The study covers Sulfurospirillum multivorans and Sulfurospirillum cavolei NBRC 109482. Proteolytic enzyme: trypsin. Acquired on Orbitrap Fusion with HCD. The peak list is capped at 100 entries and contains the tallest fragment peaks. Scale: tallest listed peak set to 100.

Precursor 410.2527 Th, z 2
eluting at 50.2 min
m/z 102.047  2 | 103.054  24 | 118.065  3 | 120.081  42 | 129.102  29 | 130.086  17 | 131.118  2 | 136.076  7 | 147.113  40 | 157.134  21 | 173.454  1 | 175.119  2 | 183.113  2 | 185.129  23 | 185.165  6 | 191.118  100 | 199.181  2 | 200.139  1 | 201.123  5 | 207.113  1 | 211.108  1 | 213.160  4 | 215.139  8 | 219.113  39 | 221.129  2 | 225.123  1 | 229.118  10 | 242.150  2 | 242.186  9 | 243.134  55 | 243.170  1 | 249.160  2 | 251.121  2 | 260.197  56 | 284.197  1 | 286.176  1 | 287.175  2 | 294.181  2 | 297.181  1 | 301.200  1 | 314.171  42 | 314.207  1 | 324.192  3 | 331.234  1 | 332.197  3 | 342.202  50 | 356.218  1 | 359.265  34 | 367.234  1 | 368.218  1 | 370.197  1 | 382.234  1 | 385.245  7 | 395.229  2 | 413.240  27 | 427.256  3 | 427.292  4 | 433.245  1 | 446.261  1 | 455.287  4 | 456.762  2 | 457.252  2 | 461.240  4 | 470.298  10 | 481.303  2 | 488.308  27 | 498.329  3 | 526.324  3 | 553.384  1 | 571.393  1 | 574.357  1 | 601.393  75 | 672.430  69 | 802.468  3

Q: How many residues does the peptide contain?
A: Residue count: 7.

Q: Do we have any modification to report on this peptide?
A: No modifications to list.

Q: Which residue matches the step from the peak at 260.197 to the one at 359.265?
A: The residue matching the gap of 99.068 is valine (V), residue mass 99.068.

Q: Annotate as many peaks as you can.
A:
147.113,y1
260.197,y2
359.265,y3
488.308,y4
601.393,y5
301.200,y5++
672.430,y6
219.113,b2
332.197,b3
461.240,b4
129.102,y1-H2O
130.086,y1-NH3
242.186,y2-H2O
243.170,y2-NH3
470.298,y4-H2O
191.118,a2
433.245,a4
157.134,internal-AL-CO
185.129,internal-AL
185.165,internal-VL-CO
201.123,internal-EV-CO
211.108,internal-EV-H2O
213.160,internal-VL
215.139,internal-LE-CO
225.123,internal-LE-H2O
229.118,internal-EV
243.134,internal-LE
314.171,internal-ALE
324.192,internal-LEV-H2O
342.202,internal-LEV
413.240,internal-ALEV
455.287,internal-LEVL
120.081,imm F

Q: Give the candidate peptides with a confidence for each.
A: {"FALEVLK": 0.99}

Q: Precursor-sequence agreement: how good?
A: The expected m/z is 410.2524, making the error +0.8 ppm.

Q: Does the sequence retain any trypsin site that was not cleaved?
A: None present.